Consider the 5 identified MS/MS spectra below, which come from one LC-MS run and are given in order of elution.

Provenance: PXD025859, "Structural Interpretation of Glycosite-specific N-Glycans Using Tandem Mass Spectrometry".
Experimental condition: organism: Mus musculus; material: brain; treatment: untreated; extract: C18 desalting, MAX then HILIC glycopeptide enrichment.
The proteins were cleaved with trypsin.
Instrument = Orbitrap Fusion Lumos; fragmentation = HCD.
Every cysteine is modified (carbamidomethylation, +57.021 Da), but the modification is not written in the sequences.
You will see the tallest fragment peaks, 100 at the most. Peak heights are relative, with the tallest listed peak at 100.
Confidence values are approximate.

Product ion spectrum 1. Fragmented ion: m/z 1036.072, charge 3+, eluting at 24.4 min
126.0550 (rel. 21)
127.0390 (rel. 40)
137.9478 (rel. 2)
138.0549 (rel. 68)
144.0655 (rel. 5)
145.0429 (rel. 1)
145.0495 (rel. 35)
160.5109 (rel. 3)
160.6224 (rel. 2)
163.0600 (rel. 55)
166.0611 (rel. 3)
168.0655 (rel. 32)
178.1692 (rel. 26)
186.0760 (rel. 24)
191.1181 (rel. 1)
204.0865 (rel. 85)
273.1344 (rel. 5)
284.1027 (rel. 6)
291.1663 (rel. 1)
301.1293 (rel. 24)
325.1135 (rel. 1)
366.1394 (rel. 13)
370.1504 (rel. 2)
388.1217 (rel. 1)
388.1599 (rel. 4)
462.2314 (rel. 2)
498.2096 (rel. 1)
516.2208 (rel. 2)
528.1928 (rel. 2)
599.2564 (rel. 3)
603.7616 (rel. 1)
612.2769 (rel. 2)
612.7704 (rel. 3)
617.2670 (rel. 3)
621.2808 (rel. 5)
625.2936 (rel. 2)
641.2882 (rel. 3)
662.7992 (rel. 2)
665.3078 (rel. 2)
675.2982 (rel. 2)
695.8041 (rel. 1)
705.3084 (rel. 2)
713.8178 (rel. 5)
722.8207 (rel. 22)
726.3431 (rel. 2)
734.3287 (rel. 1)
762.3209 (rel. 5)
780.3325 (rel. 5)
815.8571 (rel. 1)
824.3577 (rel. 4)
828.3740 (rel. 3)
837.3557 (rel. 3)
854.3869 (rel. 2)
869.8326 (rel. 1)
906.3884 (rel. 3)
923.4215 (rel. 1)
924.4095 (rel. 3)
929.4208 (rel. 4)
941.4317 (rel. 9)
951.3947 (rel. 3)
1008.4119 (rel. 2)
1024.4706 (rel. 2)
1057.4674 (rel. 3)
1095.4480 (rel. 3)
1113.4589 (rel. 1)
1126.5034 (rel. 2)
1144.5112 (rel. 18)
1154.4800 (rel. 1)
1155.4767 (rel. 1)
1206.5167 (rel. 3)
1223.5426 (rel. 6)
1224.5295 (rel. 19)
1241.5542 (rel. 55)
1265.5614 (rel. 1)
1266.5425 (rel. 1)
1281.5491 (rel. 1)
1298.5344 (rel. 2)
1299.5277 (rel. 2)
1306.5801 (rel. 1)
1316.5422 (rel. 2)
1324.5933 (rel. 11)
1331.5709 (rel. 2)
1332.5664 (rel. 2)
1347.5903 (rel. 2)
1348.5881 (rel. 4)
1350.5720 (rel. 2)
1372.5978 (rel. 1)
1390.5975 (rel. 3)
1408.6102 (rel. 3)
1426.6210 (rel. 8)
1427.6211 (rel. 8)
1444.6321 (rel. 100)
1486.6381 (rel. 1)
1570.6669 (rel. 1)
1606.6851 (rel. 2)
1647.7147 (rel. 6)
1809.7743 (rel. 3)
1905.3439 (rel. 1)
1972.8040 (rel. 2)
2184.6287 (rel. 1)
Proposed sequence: YHSQTYGN[Glycan:HexNAc2Hex9]GSK [fairly high, 90%]
Mods: an N-glycan of composition HexNAc2Hex9 on N8
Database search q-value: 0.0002
Matched peaks:
- 1444.6321: Y1
- 204.0865: HexNAc
- 138.0549: HexNAc fragment
- 1241.5542: Y0
- 168.0655: HexNAc-2H2O
- 301.1293: b2
- 186.0760: HexNAc-H2O
- 722.8207: Y1 2+
- 366.1394: HexHexNAc
- 941.4317: y9
- 1647.7147: Y2
- 621.2808: Y0 2+
- 273.1344: a2
- 144.0655: HexNAc fragment
- 762.3209: b6-H2O
- 780.3325: b6
- 824.3577: Y2 2+
- 388.1599: b3
- 837.3557: b7
- 924.4095: y9-NH3
- 617.2670: b5
- 1809.7743: Y3
- 1095.4480: b10
- 599.2564: b5-H2O
- 951.3947: b8
- 528.1928: Hex2HexNAc
- 726.3431: y7
- 516.2208: b4
- 462.2314: y5
- 370.1504: b3-H2O
- 1008.4119: b9
- 625.2936: y6
- 291.1663: y3
- 498.2096: b4-H2O
- 923.4215: y9-H2O

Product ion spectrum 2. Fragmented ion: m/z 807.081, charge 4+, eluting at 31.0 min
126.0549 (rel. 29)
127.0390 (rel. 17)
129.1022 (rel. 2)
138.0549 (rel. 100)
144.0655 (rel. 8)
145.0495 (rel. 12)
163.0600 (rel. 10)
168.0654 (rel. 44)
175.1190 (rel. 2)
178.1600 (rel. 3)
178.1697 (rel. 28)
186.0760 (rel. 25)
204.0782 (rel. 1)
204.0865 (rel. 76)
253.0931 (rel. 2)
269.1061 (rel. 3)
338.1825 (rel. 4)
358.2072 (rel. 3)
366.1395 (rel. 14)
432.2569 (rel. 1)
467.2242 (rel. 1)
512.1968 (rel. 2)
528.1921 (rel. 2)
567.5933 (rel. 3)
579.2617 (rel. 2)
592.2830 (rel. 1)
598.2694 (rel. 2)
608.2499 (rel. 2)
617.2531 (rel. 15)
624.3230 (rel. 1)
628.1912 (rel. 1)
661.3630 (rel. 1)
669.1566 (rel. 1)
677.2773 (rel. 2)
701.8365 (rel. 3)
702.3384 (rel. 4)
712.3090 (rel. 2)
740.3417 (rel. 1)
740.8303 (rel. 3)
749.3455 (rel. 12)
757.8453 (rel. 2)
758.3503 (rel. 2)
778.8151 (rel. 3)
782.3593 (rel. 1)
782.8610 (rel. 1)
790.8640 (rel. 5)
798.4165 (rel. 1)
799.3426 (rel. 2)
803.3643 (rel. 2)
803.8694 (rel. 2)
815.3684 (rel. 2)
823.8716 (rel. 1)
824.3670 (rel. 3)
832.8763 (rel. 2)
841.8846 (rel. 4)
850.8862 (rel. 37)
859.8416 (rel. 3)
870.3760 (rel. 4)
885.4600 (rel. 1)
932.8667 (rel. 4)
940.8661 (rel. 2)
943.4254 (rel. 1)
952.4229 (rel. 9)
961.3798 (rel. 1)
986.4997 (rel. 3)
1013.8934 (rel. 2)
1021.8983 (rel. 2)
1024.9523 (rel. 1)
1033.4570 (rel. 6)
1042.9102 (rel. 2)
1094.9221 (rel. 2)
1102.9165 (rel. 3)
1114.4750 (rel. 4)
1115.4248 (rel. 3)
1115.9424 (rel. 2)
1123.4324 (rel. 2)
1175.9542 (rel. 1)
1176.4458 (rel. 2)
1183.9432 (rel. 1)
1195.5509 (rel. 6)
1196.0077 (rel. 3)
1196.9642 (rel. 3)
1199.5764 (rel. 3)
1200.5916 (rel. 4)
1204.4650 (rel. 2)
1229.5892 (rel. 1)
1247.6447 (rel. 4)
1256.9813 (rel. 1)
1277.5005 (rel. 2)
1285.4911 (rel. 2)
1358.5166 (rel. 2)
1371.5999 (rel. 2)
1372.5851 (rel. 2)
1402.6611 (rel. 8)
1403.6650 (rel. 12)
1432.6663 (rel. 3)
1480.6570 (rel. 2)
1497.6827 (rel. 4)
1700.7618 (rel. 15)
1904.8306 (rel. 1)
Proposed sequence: HMN[Glycan:HexNAc3Hex6Fuc1]ETSHTQGSLR [fairly high, 90%]
Mods: an N-glycan of composition HexNAc3Hex6Fuc1 on N3
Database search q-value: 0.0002
Matched peaks:
- 138.0549: HexNAc fragment
- 204.0865: HexNAc
- 168.0654: HexNAc-2H2O
- 850.8862: Y1 2+
- 186.0760: HexNAc-H2O
- 1700.7618: Y1
- 366.1395: HexHexNAc
- 749.3455: Y0 2+
- 952.4229: Y2 2+
- 144.0655: HexNAc fragment
- 1033.4570: Y3 2+
- 1497.6827: Y0
- 1114.4750: Y4 2+
- 269.1061: b2
- 358.2072: y3-NH3
- 986.4997: y9
- 567.5933: Y1 3+
- 175.1190: y1
- 512.1968: HexHexNAcFuc
- 528.1921: Hex2HexNAc
- 1229.5892: y11
- 661.3630: y6
- 885.4600: y8
- 432.2569: y4
- 798.4165: y7

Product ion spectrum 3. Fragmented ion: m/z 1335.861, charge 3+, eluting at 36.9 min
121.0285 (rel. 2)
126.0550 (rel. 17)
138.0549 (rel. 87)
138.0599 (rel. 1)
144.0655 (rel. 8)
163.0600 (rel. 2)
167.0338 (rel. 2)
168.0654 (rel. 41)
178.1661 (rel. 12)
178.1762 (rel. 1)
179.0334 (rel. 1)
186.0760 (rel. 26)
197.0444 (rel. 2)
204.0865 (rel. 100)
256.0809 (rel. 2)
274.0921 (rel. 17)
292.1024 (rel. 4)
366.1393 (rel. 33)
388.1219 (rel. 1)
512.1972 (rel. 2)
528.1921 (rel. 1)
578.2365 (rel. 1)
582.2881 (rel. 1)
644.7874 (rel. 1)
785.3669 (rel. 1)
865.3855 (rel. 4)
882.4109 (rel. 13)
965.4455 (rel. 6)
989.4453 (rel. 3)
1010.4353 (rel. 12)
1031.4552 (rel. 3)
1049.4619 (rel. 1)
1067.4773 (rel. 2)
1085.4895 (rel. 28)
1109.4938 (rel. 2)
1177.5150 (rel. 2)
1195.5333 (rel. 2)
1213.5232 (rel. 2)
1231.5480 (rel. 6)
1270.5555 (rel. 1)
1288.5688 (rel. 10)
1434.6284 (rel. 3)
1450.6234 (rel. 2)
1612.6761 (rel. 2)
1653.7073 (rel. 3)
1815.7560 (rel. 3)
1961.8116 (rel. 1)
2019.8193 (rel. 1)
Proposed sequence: HYNYTGK carrying about 3123 Da of N-glycan of unsettled composition [fairly high, 90%]
Matched peaks:
- 204.0865: HexNAc
- 138.0549: HexNAc fragment
- 168.0654: HexNAc-2H2O
- 366.1393: HexHexNAc
- 1085.4895: Y1
- 186.0760: HexNAc-H2O
- 274.0921: NeuAc-H2O
- 882.4109: Y0
- 1288.5688: Y2
- 144.0655: HexNAc fragment
- 1231.5480: Y1+Fuc
- 292.1024: NeuAc
- 1434.6284: Y2+Fuc
- 1450.6234: Y3
- 512.1972: HexHexNAcFuc
- 1612.6761: Y4
- 582.2881: y5
- 528.1921: Hex2HexNAc
- 644.7874: Y2 2+
- 578.2365: b4

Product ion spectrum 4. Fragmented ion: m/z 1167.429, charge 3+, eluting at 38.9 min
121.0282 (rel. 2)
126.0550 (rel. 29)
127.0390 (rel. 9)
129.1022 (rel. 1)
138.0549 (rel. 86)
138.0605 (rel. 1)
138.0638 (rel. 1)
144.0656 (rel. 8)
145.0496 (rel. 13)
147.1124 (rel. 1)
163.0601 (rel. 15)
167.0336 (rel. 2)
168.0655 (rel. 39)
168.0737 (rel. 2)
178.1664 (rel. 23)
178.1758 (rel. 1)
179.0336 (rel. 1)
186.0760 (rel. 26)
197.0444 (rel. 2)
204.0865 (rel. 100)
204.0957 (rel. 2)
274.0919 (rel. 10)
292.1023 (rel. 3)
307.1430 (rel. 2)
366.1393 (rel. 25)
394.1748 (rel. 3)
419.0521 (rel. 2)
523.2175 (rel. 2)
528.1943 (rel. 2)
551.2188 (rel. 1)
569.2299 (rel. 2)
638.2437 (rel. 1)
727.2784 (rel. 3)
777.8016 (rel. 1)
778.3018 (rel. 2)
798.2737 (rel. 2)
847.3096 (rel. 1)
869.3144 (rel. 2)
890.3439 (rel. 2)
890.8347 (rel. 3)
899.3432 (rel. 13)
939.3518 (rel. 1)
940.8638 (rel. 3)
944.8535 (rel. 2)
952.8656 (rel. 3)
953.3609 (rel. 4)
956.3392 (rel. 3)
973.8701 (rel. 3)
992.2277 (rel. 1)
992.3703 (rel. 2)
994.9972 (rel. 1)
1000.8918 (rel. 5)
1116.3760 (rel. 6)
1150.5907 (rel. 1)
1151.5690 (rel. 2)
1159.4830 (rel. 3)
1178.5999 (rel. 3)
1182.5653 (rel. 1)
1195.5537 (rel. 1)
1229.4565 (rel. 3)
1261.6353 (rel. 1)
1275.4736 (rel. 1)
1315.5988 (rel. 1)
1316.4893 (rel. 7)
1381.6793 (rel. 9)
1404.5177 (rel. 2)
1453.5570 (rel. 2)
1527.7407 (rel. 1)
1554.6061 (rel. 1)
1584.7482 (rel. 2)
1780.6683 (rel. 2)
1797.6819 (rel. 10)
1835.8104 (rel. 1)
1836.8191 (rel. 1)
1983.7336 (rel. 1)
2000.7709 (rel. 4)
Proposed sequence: NETHSICSACDESCK with an N-glycan of about 1703 Da, composition not settled [fairly high, 90%]
Matched peaks:
- 204.0865: HexNAc
- 138.0549: HexNAc fragment
- 168.0655: HexNAc-2H2O
- 186.0760: HexNAc-H2O
- 366.1393: HexHexNAc
- 899.3432: Y0 2+
- 1797.6819: Y0
- 144.0656: HexNAc fragment
- 1316.4893: y11
- 1116.3760: y9
- 1000.8918: Y1 2+
- 2000.7709: Y1
- 394.1748: y3
- 956.3392: y8
- 1229.4565: y10
- 727.2784: y12 2+
- 798.2737: y6
- 307.1430: y2
- 1453.5570: y12
- 569.2299: b5
- 523.2175: y4
- 528.1943: Hex2HexNAc
- 869.3144: y7
- 1404.5177: b12
- 778.3018: y13 2+ 13C
- 1554.6061: y13
- 147.1124: y1
- 129.1022: y1-H2O
- 1275.4736: b11
- 638.2437: y5
- 551.2188: b5-H2O
- 777.8016: y13 2+

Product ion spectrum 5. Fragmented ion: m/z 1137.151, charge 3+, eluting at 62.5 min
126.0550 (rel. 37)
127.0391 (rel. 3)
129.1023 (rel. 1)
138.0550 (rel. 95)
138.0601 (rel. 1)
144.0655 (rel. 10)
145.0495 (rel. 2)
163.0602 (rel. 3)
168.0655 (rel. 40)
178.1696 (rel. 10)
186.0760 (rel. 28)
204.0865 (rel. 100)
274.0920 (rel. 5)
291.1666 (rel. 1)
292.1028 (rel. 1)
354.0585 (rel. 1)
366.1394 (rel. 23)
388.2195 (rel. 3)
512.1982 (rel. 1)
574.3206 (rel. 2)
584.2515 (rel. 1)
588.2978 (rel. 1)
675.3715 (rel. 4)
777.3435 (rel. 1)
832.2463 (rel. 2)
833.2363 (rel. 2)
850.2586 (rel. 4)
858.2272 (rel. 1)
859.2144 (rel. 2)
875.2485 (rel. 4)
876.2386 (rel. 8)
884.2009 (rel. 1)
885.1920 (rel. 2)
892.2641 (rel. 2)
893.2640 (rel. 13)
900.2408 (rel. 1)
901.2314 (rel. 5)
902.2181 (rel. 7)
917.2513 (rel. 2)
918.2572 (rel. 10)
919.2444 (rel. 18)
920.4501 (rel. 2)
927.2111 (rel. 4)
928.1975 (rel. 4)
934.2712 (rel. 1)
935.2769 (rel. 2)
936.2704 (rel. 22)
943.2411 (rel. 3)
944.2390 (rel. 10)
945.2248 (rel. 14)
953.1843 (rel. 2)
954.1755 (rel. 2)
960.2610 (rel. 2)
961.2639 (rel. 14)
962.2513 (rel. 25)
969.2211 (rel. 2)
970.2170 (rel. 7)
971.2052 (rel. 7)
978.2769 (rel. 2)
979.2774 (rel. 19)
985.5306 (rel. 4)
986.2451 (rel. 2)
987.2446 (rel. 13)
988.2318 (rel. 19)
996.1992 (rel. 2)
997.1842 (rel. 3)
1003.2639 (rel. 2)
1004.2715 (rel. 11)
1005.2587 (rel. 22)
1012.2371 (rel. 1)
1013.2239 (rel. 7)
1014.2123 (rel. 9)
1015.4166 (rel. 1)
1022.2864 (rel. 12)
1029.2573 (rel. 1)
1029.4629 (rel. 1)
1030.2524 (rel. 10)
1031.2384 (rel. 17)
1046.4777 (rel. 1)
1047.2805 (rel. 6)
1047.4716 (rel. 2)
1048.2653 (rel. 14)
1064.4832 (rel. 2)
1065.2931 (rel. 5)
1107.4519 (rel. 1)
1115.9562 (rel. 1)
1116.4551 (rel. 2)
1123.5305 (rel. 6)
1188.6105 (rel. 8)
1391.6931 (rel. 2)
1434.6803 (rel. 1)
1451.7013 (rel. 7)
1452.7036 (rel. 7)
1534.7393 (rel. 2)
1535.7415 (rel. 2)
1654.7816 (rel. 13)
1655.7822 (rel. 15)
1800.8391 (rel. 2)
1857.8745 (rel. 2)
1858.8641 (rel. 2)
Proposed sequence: YTSDPNVTSVGPSK with an N-glycan of about 1956 Da, composition not settled, taking the precursor as the M+2 isotope peak [fairly high, 90%]
Matched peaks:
- 204.0865: HexNAc
- 138.0550: HexNAc fragment
- 168.0655: HexNAc-2H2O
- 186.0760: HexNAc-H2O
- 366.1394: HexHexNAc
- 1655.7822: Y1 13C
- 1654.7816: Y1
- 144.0655: HexNAc fragment
- 1452.7036: Y0 13C
- 1451.7013: Y0
- 675.3715: y7
- 985.5306: y10
- 388.2195: y4
- 1858.8641: Y2 13C
- 574.3206: y6
- 1857.8745: Y2
- 1064.4832: b10
- 1800.8391: Y1+Fuc
- 1047.4716: b10-NH3
- 512.1982: HexHexNAcFuc
- 1046.4777: b10-H2O
- 777.3435: b7
- 129.1023: y1-H2O